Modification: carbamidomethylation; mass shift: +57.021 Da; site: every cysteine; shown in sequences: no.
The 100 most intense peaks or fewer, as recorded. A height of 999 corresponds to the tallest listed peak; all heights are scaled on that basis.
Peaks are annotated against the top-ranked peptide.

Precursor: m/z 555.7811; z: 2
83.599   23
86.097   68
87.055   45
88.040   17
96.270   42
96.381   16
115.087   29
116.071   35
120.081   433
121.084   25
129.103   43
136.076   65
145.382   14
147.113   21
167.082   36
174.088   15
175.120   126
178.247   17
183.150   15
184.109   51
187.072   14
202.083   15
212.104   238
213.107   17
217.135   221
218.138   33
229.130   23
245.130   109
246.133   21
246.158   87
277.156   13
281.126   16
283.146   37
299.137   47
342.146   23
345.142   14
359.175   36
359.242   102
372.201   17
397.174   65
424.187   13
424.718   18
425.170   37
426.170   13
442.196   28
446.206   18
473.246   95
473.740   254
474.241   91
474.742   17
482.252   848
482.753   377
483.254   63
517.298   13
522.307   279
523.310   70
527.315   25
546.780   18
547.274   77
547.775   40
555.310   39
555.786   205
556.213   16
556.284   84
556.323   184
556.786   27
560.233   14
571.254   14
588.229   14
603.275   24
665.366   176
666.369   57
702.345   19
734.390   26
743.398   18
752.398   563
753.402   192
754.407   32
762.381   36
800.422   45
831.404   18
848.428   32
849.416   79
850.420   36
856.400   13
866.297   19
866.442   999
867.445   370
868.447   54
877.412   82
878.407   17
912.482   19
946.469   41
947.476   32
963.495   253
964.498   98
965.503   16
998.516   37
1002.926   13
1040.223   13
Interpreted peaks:
y1+ +R 175.12
y2+ +A 246.16
y3+ +I 359.24
y4+ +Y 522.31
y5+ +E[Methyl] 665.37
y6+ +S 752.40
y7+ +N 866.44
y8+ +P 963.50
y8++ 482.25
b2+ +FP 245.13
b3+ +N 359.18
b4+ +S 446.21
y2-NH3+ 229.13
y6-H2O+ 734.39
y7-H2O+ 848.43
y7-NH3+ 849.42
y7-H2O++ 424.72
y8-NH3+ 946.47
y8-H2O++ 473.25
y8-NH3++ 473.74
b3-NH3+ 342.15
b5-H2O+ 571.25
a2+ 217.14
p-H2O++ 546.78
p-NH3++ 547.27
p++ 555.79
int(NS-CO) 174.09
int(PN-CO) 184.11
int(NS) 202.08
int(PN) 212.10
int(YI) 277.16
int(PNS-H2O) 281.13
int(PNS) 299.14
int(NSE[Methyl]) 345.14
int(PNSE[Methyl]) 442.20
imm L/I 86.10
imm N 87.06
imm F 120.08
imm Y 136.08
imm F 13C 121.08
int(PN) 13C 213.11
a2+ 13C 218.14
b2+ 13C 246.13
y8-NH3++ 13C 474.24
y8-NH3++ 13C2 474.74
y8++ 13C 482.75
y8++ 13C2 483.25
y4+ 13C 523.31
p-NH3++ 13C 547.78
p++ 13C 556.28
p++ 13C2 556.79
y5+ 13C 666.37
y6+ 13C 753.40
y6+ 13C2 754.41
y7-NH3+ 13C 850.42
y7+ 13C 867.45
y7+ 13C2 868.45
y8-NH3+ 13C 947.48
y8+ 13C 964.50
y8+ 13C2 965.50
Best candidate: FPNSE[Methyl]YIAR (probable)
PTMs: methylation on E5 | Calculated monoisotopic mass: 1109.5506 Da | Error: -2.6 ppm | Matched intensity: 86% | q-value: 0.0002 | Neutral mass: 1109.548 Da

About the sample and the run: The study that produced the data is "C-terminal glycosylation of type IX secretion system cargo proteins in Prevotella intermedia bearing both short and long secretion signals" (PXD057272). Species sampled: Prevotella intermedia ATCC 25611 = DSM 20706. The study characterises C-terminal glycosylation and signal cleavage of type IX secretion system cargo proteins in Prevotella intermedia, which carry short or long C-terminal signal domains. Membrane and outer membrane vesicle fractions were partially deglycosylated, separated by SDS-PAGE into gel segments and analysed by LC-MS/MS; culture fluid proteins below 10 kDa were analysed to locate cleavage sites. Sample details: strain: ATCC 25611; medium: brain-heart infusion and tryptic soy broth with hemin, vitamin K and cysteine; time: 24 h growth. Proteolytic enzyme: trypsin. Fragmentation by HCD; spectra measured on Orbitrap Fusion Lumos.